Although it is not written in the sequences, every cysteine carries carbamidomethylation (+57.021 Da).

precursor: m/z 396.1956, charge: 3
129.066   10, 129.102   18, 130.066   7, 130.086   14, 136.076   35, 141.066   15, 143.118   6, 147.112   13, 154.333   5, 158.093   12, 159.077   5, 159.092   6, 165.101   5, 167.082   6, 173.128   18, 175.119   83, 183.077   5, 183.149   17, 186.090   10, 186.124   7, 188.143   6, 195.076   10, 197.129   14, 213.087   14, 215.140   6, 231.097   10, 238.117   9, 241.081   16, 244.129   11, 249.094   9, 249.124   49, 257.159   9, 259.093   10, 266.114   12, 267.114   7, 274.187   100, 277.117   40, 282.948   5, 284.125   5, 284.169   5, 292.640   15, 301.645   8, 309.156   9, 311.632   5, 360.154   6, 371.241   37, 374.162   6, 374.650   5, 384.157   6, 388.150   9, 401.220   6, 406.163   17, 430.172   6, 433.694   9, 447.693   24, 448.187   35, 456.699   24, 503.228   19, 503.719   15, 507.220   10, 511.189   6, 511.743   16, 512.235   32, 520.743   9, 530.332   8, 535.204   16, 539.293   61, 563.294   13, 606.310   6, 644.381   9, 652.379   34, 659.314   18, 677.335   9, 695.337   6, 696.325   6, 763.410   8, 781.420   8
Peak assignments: y1 (175.119), y2 (274.187), y3 (371.241), y3++ (186.124), y5 (539.293), y6 (652.379), y7 (781.420), b2 (277.117), b3 (406.163), b4 (535.204), y1-NH3 (158.093), y2-NH3 (257.159), y7-H2O (763.410), y9-NH3++ (511.743), b3-H2O (388.150), a2 (249.124), PV internal (197.129), EE-CO internal (231.097), EE-H2O internal (241.081), EE internal (259.093), D[Dehydrated]AP internal (266.114)
First choice: FEEELD[Dehydrated]APVR
Probability correct: 90%
Competing matches: none close
Modified residues: dehydration on D6
Calculated mass: 1185.5666 Da
Precursor mass error: -1.4 ppm
Backbone bonds with an ion: 7 of 9
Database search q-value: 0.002
Taxon: Cupriavidus metallidurans

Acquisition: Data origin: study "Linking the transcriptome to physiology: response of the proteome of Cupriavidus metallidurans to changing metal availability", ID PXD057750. Sample origin: Cupriavidus metallidurans CH34. Sample conditions: medium: Tris-buffered mineral salt medium with sodium gluconate. Proteolysis: trypsin. Recorded with HCD fragmentation (instrument: Orbitrap Exploris 480).